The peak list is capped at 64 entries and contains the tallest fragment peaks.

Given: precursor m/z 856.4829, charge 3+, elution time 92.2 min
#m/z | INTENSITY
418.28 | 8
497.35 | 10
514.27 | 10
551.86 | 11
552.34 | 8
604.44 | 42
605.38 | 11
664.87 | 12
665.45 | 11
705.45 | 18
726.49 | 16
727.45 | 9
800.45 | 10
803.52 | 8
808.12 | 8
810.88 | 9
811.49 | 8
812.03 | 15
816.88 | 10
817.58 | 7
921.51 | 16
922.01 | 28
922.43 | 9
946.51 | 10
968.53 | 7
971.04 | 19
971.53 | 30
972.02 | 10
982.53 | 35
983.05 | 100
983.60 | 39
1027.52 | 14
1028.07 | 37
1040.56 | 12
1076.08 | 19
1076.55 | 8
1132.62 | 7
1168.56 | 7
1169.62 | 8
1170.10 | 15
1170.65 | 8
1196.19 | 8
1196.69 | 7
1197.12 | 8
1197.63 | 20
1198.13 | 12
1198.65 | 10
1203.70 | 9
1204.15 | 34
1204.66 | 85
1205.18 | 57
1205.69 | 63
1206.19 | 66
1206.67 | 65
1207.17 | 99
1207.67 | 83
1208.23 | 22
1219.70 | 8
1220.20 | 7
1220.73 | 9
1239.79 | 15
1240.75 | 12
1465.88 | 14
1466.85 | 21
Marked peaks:
- b1, 418.28
- y4-NH3, 497.35
- y4, 514.27
- b7²⁺, 551.86
- b3, 604.44
- b3 isotope, 605.38
- b9²⁺, 664.87
- y6, 726.49
- y6 isotope, 727.45
- b12²⁺ or b5-NH3, 800.45
- y14²⁺, 811.49
- b5, 817.58
- b14²⁺, 921.51
- b6, 946.51
- y8, 968.53
- b15²⁺, 971.53
- y17²⁺, 982.53
- b16²⁺, 1028.07
- b17²⁺, 1076.55
- b18²⁺, 1132.62
- b19²⁺, 1197.63
- y11, 1239.79
- y11 isotope, 1240.75
- y13, 1465.88
Candidate: [TMTpro]-LADNVERPESLALEVLPLER
Estimated confidence: very strong
PTMs: a TMTpro tag on the N-terminus
Molecular formula: C107[13C]7H192N28[15N]2O36
Calculated mass: 2566.4291 Da
Intensity explained: 26%
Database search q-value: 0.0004
Protein match: Transcriptional regulator (KY5_7255c, A0A291QLD5)
Protein's organism: Streptomyces formicae

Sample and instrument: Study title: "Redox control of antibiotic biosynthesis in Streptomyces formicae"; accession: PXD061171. Sample from Streptomyces formicae. Proteolysis: trypsin. The instrument in this experiment was Orbitrap Eclipse; ions were fragmented by CID. The fragment scans are low resolution (about ±0.5 m/z).